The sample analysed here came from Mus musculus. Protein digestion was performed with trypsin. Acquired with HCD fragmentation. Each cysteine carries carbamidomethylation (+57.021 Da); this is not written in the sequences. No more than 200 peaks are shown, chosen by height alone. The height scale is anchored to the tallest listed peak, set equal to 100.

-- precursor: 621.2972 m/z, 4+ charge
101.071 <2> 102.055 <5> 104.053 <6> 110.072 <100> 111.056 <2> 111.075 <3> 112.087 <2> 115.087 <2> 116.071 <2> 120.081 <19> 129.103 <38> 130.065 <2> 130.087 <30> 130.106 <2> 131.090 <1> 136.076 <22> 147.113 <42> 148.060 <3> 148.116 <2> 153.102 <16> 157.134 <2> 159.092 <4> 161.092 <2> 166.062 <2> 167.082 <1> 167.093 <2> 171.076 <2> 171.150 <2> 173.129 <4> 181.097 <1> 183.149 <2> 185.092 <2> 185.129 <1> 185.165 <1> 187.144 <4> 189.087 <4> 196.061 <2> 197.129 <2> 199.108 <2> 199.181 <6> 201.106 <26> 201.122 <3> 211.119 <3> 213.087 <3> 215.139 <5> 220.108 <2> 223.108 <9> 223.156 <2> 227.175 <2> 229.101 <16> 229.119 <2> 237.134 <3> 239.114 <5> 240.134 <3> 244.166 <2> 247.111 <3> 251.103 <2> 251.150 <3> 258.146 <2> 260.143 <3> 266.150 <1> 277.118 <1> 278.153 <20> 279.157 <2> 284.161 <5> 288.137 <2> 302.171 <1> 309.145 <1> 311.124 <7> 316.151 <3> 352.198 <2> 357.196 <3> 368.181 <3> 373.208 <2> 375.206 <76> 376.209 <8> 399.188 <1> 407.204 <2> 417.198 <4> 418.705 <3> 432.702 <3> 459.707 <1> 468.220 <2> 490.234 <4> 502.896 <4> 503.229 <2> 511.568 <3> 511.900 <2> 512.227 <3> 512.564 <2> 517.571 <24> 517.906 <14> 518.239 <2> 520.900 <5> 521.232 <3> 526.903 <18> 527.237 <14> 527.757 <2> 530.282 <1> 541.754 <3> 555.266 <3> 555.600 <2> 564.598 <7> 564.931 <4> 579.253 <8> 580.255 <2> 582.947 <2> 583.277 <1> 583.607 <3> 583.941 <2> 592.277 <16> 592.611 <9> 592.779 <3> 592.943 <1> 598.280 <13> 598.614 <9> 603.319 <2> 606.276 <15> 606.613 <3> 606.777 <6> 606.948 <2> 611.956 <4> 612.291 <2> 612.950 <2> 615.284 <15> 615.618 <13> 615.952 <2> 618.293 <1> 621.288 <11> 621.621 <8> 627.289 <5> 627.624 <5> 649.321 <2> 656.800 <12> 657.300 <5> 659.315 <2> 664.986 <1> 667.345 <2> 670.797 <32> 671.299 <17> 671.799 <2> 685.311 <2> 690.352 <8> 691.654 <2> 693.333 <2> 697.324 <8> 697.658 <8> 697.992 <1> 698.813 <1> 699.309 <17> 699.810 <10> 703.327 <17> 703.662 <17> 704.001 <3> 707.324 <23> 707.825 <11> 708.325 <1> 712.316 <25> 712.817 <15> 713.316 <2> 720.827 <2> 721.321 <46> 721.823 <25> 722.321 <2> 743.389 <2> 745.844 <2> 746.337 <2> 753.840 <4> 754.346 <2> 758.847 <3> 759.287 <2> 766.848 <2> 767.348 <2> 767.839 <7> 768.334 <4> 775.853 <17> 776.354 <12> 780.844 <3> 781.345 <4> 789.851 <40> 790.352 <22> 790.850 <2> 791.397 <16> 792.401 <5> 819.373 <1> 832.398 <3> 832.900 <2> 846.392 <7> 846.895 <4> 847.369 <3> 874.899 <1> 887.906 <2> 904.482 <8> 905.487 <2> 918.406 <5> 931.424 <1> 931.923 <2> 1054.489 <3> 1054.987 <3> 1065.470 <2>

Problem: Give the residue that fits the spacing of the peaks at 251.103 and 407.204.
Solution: Observed difference: 156.101. Matching residue: arginine (R). Residue mass: 156.101.

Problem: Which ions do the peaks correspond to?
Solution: 147.113: y1+, 278.153: y2+, 375.206: y3+, 490.234: y4+, 603.319: y5+, 690.352: y6+, 791.397: y7+, 904.482: y8+, 251.103: b2+, 407.204: b3+, 579.253: b5+, 368.181: b6++, 432.702: b7++, 468.220: b8++, 541.754: b9++, 606.276: b10++, 670.797: b11++, 721.321: b12++, 789.851: b13++, 526.903: b13+++, 846.392: b14++, 564.598: b14+++, 598.280: b15+++, 627.289: b16+++, 664.986: b17+++, 1054.489: b18++, 703.327: b18+++, 129.103: y1-H2O+, 130.087: y1-NH3+, 260.143: y2-H2O+, 357.196: y3-H2O+, 847.369: b7-NH3+, 918.406: b8-NH3+, 459.707: b8-NH3++, 1065.470: b9-NH3+, 712.316: b12-H2O++, 780.844: b13-H2O++, 781.345: b13-NH3++, 887.906: b15-H2O++, 931.424: b16-H2O++, 931.923: b16-NH3++, 223.108: a2+, 161.092: int TS-CO, 171.076: int TS-H2O, 173.129: int SL-CO, 185.092: int DP-CO, 187.144: int LT-CO, 189.087: int TS, 197.129: int LT-H2O, 201.106: int PM-CO, 201.122: int SL, 211.119: int TH-CO, 213.087: int DP, 215.139: int LT, 223.156: int HL-CO, 229.101: int PM, 229.119: int LD, 239.114: int TH, 251.150: int HL, 277.118: int FE, 284.161: int LTS-H2O, 302.171: int LTS, 316.151: int SLD, 352.198: int THL, 417.198: int TSLD, 102.055: E immonium, 104.053: M immonium, 110.072: H immonium, 112.087: R-NH3 immonium, 120.081: F immonium, 136.076: Y immonium, 111.075: H immonium isotope, 130.106: y1-H2O+ isotope, 131.090: y1-NH3+ isotope, 148.116: y1+ isotope, 279.157: y2+ isotope, 376.209: y3+ isotope, 527.237: b13+++ isotope, 564.931: b14+++ isotope, 580.255: b5+ isotope, 598.614: b15+++ isotope, 606.777: b10++ isotope, 627.624: b16+++ isotope, 671.299: b11++ isotope, 671.799: b11++ 2nd isotope, 703.662: b18+++ isotope, 704.001: b18+++ 2nd isotope, 712.817: b12-H2O++ isotope, 713.316: b12-H2O++ 2nd isotope, 721.823: b12++ isotope, 722.321: b12++ 2nd isotope, 790.352: b13++ isotope, 790.850: b13++ 2nd isotope, 792.401: y7+ isotope, 846.895: b14++ isotope, 905.487: y8+ isotope, 1054.987: b18++ isotope

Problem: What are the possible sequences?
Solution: SYRGDREAFEETHLTSLDPMK
Chance of being right: 99%